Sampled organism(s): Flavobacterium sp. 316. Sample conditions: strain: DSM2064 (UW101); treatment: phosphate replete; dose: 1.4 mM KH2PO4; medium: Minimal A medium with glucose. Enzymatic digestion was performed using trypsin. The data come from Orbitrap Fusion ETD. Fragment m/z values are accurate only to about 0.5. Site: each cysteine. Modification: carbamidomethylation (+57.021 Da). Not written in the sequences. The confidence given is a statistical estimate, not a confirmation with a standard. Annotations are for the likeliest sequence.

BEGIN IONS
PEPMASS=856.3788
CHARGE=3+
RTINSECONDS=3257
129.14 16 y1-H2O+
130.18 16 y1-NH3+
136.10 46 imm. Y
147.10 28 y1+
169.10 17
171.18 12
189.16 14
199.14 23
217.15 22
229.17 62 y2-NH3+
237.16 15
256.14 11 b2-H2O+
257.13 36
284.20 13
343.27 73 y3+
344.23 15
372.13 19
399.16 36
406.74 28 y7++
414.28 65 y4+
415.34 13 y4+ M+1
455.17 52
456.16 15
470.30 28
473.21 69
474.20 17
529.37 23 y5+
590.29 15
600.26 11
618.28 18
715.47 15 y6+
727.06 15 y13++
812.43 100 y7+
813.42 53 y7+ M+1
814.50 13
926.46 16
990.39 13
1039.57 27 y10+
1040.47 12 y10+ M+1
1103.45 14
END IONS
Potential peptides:
#1 CLDTYADFEHM[Oxidation]EGGIPWDAPVK, 0.90
Elemental formula: C114H163N27O37S2
Calculated monoisotopic mass: 2566.1145 Da
Precursor error: +0.0 ppm
Intensity explained: 55%
Bond coverage: 8 of 21
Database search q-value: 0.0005
Measured neutral mass: 2566.115 Da